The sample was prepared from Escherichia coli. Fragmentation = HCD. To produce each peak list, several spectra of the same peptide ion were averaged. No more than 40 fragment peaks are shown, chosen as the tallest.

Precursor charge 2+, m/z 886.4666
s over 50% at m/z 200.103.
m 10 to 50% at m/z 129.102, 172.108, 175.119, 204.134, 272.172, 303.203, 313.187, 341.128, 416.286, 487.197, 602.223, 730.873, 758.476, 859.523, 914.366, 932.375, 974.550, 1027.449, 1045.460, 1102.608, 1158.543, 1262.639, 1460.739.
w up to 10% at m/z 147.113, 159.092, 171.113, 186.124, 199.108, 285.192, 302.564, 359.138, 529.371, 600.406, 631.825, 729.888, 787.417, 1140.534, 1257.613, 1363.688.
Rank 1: (ac)-GVLPTC(cam)QDTGTAIIVGK 99%
Mods: acetylation on the N-terminus and carbamidomethylation on C6
Share of listed intensity explained: 59%
Fragment ions: 204.134 (y2) | 730.873 (y14++) | 1460.739 (y14) | 303.203 (y3) | 416.286 (y4) | 602.223 (int. PTC(cam)QD) | 974.550 (y10) | 859.523 (y9) | 129.102 (y1-H2O) | 487.197 (int. PTC(cam)Q) | 1262.639 (y12) | 758.476 (y8) | 1102.608 (y11) | 341.128 (int. PTC(cam)-H2O) | 285.192 (y3-H2O) | 199.108 (b2) | 147.113 (y1) | 171.113 (a2) | 186.124 (y2-H2O) | 787.417 (y15++) | 1363.688 (y13) | 600.406 (y6) | 359.138 (int. PTC(cam)) | 529.371 (y5) | 631.825 (y12++)